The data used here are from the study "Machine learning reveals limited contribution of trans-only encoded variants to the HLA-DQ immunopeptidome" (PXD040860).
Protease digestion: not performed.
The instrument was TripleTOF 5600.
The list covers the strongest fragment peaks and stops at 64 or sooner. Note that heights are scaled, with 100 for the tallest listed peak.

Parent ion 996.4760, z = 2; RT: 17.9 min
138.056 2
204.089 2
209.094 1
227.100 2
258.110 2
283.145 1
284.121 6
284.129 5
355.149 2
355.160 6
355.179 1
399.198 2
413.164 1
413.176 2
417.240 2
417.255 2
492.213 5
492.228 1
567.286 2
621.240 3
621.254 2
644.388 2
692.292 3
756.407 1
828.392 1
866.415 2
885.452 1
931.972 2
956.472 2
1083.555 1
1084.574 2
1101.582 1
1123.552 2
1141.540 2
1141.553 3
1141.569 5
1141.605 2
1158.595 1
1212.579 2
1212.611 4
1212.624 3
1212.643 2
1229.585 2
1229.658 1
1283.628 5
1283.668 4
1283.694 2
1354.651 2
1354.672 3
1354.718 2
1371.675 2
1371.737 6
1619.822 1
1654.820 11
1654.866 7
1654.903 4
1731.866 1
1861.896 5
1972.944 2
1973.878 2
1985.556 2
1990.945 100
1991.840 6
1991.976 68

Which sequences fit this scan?
1. (-17.03)-QPEPGEAAAGGAAEEARRLE	99%

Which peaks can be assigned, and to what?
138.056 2 none
204.089 2 none
209.094 1 b2
227.100 2 none
258.110 2 none
283.145 1 none
284.121 6 none
284.129 5 none
355.149 2 none
355.160 6 none
355.179 1 none
399.198 2 none
413.164 1 none
413.176 2 none
417.240 2 y3
417.255 2 none
492.213 5 b5
492.228 1 none
567.286 2 none
621.240 3 none
621.254 2 b6
644.388 2 y5
692.292 3 b7
756.407 1 y6-NH3
828.392 1 none
866.415 2 b18²⁺
885.452 1 y7-NH3
931.972 2 y19-H2O²⁺
956.472 2 y8-NH3
1083.555 1 y10-H2O
1084.574 2 none
1101.582 1 y10
1123.552 2 none
1141.540 2 none
1141.553 3 y11-NH3
1141.569 5 none
1141.605 2 none
1158.595 1 y11
1212.579 2 none
1212.611 4 y12-NH3
1212.624 3 none
1212.643 2 none
1229.585 2 none
1229.658 1 none
1283.628 5 y13-NH3
1283.668 4 none
1283.694 2 none
1354.651 2 none
1354.672 3 y14-NH3
1354.718 2 none
1371.675 2 none
1371.737 6 none
1619.822 1 none
1654.820 11 y17
1654.866 7 none
1654.903 4 none
1731.866 1 none
1861.896 5 none
1972.944 2 none
1973.878 2 none
1985.556 2 none
1990.945 100 none
1991.840 6 none
1991.976 68 none

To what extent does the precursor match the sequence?
Calculated m/z: 996.4745; error: +1.5 ppm.

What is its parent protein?
Golgi resident protein GCP60 (ACBD3, Q9H3P7), residues 57 to 76.